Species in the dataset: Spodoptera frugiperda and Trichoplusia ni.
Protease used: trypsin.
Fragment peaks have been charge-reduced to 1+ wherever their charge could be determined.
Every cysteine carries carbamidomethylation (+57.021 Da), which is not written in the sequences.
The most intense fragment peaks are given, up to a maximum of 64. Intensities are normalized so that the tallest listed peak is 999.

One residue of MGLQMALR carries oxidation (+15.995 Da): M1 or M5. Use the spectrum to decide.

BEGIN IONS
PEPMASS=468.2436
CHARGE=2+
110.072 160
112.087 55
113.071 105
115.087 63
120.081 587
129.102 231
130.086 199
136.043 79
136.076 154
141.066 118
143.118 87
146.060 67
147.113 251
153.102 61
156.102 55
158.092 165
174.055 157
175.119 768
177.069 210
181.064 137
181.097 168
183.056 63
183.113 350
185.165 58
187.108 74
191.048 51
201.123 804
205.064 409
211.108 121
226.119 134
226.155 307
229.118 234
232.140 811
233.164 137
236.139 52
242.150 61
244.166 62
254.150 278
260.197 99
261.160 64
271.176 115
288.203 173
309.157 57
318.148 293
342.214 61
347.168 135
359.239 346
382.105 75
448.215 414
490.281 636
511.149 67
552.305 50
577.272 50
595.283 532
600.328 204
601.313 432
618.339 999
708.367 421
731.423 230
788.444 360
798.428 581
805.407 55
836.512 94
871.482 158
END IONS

Site = M1; peptide = M[+15.9949]GLQMALR. Localization to M1 is in line with b2+ at 205.064, y4+ at 490.281 and y5+ at 618.339; localization to M5 is not.

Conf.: 85%
Close rivals: M[+15.9949]GIQMALR (15%)
Marked peaks (top candidate):
m/z 175.119: y1+
m/z 288.203: y2+
m/z 359.239: y3+
m/z 490.281: y4+
m/z 618.339: y5+
m/z 731.423: y6+
m/z 788.444: y7+
m/z 205.064: b2+
m/z 318.148: b3+
m/z 158.092: y1-NH3+
m/z 271.176: y2-NH3+
m/z 342.214: y3-NH3+
m/z 601.313: y5-NH3+
m/z 141.066: b2-CH4SO+
m/z 254.150: b3-CH4SO+
m/z 177.069: a2+
m/z 112.087: imm(R-NH3)